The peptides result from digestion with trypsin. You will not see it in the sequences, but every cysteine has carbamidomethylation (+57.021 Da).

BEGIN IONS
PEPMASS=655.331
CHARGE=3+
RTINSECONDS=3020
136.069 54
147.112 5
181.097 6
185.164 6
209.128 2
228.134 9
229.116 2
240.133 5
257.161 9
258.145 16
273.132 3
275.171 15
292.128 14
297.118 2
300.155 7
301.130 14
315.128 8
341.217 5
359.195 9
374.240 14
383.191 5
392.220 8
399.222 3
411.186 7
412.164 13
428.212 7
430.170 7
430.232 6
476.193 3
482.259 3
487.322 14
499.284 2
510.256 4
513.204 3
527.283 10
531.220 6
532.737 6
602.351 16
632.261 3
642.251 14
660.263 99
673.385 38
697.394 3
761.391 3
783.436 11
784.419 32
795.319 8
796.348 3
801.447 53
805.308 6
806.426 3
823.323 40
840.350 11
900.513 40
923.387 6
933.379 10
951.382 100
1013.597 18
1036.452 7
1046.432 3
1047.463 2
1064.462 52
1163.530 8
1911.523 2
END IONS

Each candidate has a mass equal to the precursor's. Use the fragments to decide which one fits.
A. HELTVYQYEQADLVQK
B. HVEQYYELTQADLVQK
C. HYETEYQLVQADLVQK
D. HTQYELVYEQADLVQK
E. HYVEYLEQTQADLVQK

Answer: C
b and y ions that find a matching peak: 8 for A, 8 for B, 20 for C, 8 for D and 9 for E.

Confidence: very strong
Assigned peaks: 147.112 = y(1), 228.134 = int(VQ), 229.116 = int(DL), 257.161 = y(2)-H2O, 258.145 = y(2)-NH3, 273.132 = a(2), 275.171 = y(2), 292.128 = int(YQ), 300.155 = int(ADL), 301.130 = b(2), 315.128 = int(QAD), 341.217 = int(QLV), 374.240 = y(3), 392.220 = y(7)-H2O++, 399.222 = int(ADLV), 412.164 = b(6)++, 428.212 = int(QADL), 430.170 = b(3), 476.193 = b(7)++, 487.322 = y(4), 513.204 = b(4)-H2O, 531.220 = b(4), 532.737 = b(8)++, 602.351 = y(5), 642.251 = b(5)-H2O, 660.263 = b(5), 673.385 = y(6), 783.436 = y(7)-H2O, 784.419 = y(7)-NH3, 801.447 = y(7), 805.308 = b(6)-H2O, 823.323 = b(6), 900.513 = y(8), 923.387 = a(7), 933.379 = b(7)-H2O, 951.382 = b(7), 1013.597 = y(9), 1064.462 = b(8), 1163.530 = b(9)